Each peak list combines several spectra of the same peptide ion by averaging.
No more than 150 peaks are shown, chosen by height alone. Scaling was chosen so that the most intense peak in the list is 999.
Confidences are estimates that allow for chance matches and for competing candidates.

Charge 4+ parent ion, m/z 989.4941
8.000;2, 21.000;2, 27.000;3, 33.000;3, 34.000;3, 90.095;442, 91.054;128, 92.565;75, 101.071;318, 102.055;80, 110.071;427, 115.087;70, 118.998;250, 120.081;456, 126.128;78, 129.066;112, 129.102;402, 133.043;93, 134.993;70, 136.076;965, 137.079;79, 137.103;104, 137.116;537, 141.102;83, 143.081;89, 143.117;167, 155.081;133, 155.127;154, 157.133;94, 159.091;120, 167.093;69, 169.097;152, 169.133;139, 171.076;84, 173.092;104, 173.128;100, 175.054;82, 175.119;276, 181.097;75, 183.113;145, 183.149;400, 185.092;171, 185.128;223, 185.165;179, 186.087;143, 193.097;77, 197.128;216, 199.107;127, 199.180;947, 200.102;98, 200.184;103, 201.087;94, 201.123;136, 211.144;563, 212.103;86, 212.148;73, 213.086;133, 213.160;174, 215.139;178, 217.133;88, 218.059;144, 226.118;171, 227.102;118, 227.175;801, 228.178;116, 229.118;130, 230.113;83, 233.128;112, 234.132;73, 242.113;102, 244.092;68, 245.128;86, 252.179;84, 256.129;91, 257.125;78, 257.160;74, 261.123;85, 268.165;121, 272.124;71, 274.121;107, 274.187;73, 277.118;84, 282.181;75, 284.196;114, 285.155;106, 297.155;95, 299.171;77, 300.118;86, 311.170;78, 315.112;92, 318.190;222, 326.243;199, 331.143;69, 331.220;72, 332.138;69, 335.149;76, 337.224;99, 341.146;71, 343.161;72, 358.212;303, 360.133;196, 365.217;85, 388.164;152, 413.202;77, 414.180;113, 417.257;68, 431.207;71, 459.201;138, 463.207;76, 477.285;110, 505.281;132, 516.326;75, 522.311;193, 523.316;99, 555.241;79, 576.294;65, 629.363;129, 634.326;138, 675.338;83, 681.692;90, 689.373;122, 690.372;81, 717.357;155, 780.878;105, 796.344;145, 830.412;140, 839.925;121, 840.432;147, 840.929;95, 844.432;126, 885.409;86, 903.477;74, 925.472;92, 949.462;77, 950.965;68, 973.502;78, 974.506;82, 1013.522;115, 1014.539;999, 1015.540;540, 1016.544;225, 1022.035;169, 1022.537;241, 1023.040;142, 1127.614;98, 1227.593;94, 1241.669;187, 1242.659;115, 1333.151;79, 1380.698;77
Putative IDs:
* IIVAC[Carbamidomethyl]GGAVATSTM[Oxidation]AAEEIKELCQNHNIPVELIQC[Carbamidomethyl]R: 60%
* another sequence or form: 40%
Matched peaks: y8 1014.539 | a2 199.180 | b2 227.175 | y8 M+1 1015.540 | imm(H) 110.071 | imm(Q) 101.071 | y1 175.119 | y8 M+2 1016.544 | b3 326.243 | y10 1241.669 | int VAC[Carbamidomethyl]G 388.164 | int GGA 186.087 | int LCQN 459.201 | y5 689.373 | b2 M+1 228.178 | y10 M+1 1242.659 | int IVA 284.196 | int GGAV 285.155 | a2 M+1 200.184 | y9 1127.614 | imm(C(cam)) 133.043 | y5 M+1 690.372 | imm(E) 102.055 | prec-CH4SO++++ 973.502 | int GAVA 299.171 | y2 335.149 | y3 463.207 | int AAE 272.124 | int VAC[Carbamidomethyl] 331.143 | y4 576.294

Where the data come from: Taxonomy: Escherichia coli. Fragmentation technique: HCD.